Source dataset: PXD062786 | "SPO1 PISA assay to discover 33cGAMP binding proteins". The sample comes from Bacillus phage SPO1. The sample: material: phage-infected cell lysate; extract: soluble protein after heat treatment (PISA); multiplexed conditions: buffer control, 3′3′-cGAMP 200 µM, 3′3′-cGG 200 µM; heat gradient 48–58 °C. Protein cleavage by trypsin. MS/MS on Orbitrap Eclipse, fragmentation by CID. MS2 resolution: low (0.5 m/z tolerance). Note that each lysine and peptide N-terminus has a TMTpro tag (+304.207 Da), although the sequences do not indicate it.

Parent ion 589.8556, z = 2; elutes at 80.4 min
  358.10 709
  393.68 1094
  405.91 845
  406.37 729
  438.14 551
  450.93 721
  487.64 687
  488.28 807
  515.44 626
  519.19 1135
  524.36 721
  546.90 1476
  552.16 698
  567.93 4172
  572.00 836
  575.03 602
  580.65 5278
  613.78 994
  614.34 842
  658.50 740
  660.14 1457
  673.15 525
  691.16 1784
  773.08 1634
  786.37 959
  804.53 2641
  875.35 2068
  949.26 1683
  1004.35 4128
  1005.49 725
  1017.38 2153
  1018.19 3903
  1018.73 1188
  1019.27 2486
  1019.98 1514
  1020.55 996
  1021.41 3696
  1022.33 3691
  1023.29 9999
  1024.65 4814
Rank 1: TLATLAER 99%
Modified residues: only the fixed ones | Mass error: -2.1 ppm | Measured neutral mass: 1177.697 Da | Order not fixed by the main ion series: A3-T4
Fragment matches:
488.28,y4
660.14,y6
773.08,y7
405.91,b1
519.19,b2
691.16,b4
804.53,b5
875.35,b6
1004.35,b7
358.10,y3-NH3
673.15,b4-H2O
786.37,b5-H2O
572.00,y5-NH3 or b3-H2O
580.65,parent-H2O 2+
1005.49,b7 M+1